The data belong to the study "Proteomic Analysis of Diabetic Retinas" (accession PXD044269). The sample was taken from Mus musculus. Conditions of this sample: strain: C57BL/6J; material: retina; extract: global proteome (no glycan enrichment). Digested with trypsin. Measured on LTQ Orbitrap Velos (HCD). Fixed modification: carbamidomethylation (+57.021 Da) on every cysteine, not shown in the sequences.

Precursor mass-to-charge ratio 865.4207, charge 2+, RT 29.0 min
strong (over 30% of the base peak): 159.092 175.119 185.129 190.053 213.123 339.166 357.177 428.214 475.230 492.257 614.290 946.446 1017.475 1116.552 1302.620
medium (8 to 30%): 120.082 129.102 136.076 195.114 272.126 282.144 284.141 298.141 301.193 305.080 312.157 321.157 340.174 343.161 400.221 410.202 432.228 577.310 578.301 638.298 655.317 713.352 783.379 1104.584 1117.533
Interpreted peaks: 175.119 y(1), 492.257 y(4), 655.317 y(5), 783.379 y(6), 946.446 y(7), 1017.475 y(8), 1116.552 y(9), 1302.620 y(10), 213.123 b(2), 357.177 b(4), 428.214 b(5), 614.290 b(6), 713.352 b(7), 321.157 y(2)-NH3, 475.230 y(4)-NH3, 638.298 y(5)-NH3, 195.114 b(2)-H2O, 282.144 b(3)-H2O, 339.166 b(4)-H2O, 410.202 b(5)-H2O, 185.129 a(2), 400.221 a(5), 136.076 imm(Y), 159.092 imm(W)
Sequence: (+26.02)-VSSGAWVAYQYPGYR (90%)
Modified residues: an acetaldehyde adduct on the N-terminus
Intensity explained: 77%
Cleavages seen: 10 of 14
Protein: Beta-crystallin A2 (Cryba2, Q9JJV1)
Residues the ladder does not order: V1-S2, S3-G4, P12-Y14